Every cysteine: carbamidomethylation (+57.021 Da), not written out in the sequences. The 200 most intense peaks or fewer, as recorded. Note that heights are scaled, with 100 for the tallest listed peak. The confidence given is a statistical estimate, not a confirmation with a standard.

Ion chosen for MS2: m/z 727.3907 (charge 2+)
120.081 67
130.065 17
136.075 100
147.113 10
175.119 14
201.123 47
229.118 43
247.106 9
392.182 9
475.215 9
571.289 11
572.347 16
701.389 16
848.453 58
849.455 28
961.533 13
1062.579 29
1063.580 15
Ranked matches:
1) DLYTIFEGLINR: 0.99
Elemental formula: C67H104N16O20
Calculated monoisotopic mass: 1452.7613 Da
Error: +3.8 ppm
Share of listed intensity explained: 91%
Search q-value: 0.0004
Peaks accounted for: 120.08 (imm. F), 136.08 (imm. Y), 175.12 (y1), 201.12 (a2), 229.12 (b2), 392.18 (b3), 475.22 (b4-H2O), 572.35 (y5), 701.39 (y6), 848.45 (y7), 849.46 (y7 isotope), 961.53 (y8), 1062.58 (y9), 1063.58 (y9 isotope)

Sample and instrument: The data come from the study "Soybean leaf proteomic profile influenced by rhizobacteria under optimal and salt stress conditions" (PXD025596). Sample organism: Glycine max. Protease: trypsin. Instrument = Q Exactive HF.